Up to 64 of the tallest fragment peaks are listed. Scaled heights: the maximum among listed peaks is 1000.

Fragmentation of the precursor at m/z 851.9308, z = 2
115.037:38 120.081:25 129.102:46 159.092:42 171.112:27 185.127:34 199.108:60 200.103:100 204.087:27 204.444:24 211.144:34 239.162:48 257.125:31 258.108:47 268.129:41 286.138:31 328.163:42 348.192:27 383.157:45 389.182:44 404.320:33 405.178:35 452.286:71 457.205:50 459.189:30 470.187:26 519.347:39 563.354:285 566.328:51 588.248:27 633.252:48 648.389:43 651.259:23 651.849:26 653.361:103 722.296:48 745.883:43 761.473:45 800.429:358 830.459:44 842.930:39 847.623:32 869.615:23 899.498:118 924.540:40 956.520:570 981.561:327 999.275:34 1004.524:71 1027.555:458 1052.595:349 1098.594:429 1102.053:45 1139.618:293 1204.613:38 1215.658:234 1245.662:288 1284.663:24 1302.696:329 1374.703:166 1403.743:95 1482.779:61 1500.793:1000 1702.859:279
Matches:
- SDPTSYAGYIEDLK[Label:13C(6)15N(2)]K[Label:13C(6)15N(2)], probability 99%
Theoretical neutral mass: 1701.8432 Da | Intensity explained: 42% | Protein: Sodium/potassium-transporting ATPase subunit beta-3 (ATP1B3, P54709) | Protein positions: 98-112 | Organism: Homo sapiens | Observed mass: 1701.847 Da
Ions assigned: int(PTS-H2O) = 268.129, int(PTS) = 286.138, b4-H2O = 383.157, y3 = 404.320, b5-H2O = 470.187, y4 = 519.347, b6-H2O = 633.252, y5 = 648.389, b6 = 651.259, y11^2 = 651.849, b7 = 722.296, y6 = 761.473, precursor-H2O^2 = 842.930, y7 = 924.540, y8 = 981.561, y9 = 1052.595, y10 = 1215.658, y11 = 1302.696, y12 = 1403.743, y13-H2O = 1482.779, y13 = 1500.793, precursor = 1702.859

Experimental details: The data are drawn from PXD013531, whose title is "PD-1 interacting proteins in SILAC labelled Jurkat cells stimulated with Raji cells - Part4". The sample under study is from Homo sapiens. The sample: strain: Jurkat T cells with heavy-labelled Raji B cells; material: PD-1-OST affinity-purified complexes from cell lysate; extract: Strep-Tactin affinity purification. Enzyme: trypsin. Data acquired on Orbitrap Fusion Lumos. Fragments with a clear isotope pattern were recalculated as singly charged ions.